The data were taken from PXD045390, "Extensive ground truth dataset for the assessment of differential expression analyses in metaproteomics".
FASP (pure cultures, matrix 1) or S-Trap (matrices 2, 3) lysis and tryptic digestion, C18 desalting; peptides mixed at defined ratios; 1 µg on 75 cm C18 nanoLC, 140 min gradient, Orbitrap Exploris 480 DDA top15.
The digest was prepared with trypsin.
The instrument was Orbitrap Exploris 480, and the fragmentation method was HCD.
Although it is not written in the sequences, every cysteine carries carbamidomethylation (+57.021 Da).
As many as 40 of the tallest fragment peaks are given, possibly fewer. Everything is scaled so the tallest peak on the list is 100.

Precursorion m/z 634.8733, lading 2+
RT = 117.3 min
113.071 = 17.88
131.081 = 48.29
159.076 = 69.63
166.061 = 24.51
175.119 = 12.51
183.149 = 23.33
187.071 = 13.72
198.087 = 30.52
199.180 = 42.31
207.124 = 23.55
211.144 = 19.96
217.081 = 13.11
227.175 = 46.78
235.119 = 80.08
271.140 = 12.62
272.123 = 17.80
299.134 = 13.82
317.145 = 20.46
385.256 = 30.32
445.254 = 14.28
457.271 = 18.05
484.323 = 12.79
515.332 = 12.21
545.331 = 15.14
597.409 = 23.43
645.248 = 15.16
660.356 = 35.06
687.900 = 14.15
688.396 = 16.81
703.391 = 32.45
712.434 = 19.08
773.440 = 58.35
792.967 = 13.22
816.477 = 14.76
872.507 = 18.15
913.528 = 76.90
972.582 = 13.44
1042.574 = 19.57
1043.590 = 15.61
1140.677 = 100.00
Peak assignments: y1 175.12, a2 199.18, b2 227.18, y8++ 457.27, y4 515.33, y6 703.39, y7 816.48, y8 913.53, y9 1042.57
Peptide: LLEPLGMLNIR (prob. 99%)
Formula: C57H101N15O15S | Monoisotopic mass: 1267.7322 Da | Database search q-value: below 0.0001 | Observed mass: 1267.732 Da | Stretches of unproven order: G6-M7, L8-I10
Further peaks fit a co-eluting peptide: ASGTPLPHPAFLDLVPIR, 3+, precursor 634.36. Ions: b2 159.08, b4 317.15, y3 385.26, y4 484.32, y5 597.41, y6 712.43, y10 1140.68